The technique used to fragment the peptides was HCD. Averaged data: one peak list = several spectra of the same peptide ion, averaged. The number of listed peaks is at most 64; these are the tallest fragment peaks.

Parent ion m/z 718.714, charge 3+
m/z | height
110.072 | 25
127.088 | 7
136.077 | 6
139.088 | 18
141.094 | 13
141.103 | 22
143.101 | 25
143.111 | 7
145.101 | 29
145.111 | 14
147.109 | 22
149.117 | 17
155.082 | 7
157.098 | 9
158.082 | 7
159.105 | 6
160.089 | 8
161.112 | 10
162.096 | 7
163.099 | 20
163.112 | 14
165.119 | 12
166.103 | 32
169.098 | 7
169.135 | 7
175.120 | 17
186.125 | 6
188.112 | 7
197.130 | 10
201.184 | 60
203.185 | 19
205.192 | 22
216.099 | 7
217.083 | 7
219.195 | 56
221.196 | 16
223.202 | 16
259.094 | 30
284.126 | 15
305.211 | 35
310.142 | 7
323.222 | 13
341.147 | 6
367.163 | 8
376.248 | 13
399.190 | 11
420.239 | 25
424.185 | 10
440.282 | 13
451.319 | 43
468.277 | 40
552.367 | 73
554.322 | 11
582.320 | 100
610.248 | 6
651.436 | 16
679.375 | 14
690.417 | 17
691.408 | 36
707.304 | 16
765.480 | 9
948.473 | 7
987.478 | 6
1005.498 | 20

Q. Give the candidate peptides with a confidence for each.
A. [iTRAQ8plex]-YNPPN[Deamidated]GGPADTNVTK[iTRAQ8plex] 99%

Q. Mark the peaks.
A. {"582.320": "b2", "552.367": "y2", "451.319": "y1", "468.277": "b1", "305.211": "tag ion", "1005.498": "b7", "651.436": "y3", "284.126": "int(PAD)", "679.375": "b3", "440.282": "a1", "554.322": "a2", "424.185": "int(NPPN[Deamidated])", "765.480": "y4", "367.163": "int(PPN[Deamidated]G)", "948.473": "b6", "310.142": "int(PPN[Deamidated])", "341.147": "int(GPAD)", "987.478": "b7-18", "136.077": "Y immonium"}

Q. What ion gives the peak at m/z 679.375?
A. The signal at m/z 679.375 corresponds to b3, namely the first 3 residues (YNP), charge 1+.

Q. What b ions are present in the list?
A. b1, b2, b3, b6 and b7.

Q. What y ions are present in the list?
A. y1, y2, y3 and y4.

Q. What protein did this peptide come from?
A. Phosphoglucomutase (pgm, P36938), residues 157 to 171.